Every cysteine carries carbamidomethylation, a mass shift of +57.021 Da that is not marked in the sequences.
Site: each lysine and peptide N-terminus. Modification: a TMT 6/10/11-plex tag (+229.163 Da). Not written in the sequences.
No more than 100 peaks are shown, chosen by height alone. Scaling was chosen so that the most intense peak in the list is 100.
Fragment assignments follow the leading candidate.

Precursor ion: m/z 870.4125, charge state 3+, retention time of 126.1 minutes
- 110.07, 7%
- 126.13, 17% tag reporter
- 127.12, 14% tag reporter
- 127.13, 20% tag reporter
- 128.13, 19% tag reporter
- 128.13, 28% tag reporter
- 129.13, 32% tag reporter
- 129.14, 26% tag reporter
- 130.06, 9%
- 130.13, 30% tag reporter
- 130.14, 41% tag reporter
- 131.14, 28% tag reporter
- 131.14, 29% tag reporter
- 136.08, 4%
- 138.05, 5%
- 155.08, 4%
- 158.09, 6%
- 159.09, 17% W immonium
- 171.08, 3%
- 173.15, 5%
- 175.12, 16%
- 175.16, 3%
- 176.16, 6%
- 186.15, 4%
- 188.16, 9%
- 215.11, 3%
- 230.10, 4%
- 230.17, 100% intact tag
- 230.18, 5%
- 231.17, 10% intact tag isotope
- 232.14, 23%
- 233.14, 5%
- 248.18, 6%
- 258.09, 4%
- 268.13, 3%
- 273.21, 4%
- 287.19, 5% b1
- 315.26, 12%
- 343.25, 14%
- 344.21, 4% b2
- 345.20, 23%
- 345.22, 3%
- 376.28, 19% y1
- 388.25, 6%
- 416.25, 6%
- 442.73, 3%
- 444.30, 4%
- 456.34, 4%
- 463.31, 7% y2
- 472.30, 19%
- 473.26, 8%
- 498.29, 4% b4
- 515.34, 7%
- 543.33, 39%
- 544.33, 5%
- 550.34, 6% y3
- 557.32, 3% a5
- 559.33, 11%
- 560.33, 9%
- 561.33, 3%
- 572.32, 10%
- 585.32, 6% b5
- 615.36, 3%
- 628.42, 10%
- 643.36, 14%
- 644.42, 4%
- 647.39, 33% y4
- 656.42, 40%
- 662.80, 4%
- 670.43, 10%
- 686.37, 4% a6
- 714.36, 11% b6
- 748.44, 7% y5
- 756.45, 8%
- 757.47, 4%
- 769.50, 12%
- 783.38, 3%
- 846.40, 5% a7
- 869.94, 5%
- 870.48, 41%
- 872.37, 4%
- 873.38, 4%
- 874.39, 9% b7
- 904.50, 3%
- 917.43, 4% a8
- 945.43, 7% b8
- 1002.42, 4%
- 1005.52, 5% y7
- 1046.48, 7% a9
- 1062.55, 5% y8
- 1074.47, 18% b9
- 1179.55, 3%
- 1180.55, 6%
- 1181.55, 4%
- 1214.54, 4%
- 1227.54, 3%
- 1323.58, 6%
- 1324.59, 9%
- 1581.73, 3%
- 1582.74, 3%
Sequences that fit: {"GGPGSECAEWTWGPCTPSSK": "almost certain"}
Modified residues: only the fixed ones | Molecular formula: C107[13C]8H171N27[15N]2O36S2 | Calculated mass: 2608.2092 Da | Mass error: +2.5 ppm | Bonds covered: 15 of 19 | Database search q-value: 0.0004 | Precursor neutral mass: 2608.216 Da

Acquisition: Organism: Sus scrofa domesticus. Sample conditions: material: lung tissue; tmt mix: control and hydrogen sulfide inhalation lung samples; fraction: fraction 4. Proteins were cut into peptides with trypsin. The peptide ions were fragmented by HCD; the mass spectrometer was Orbitrap Fusion Lumos.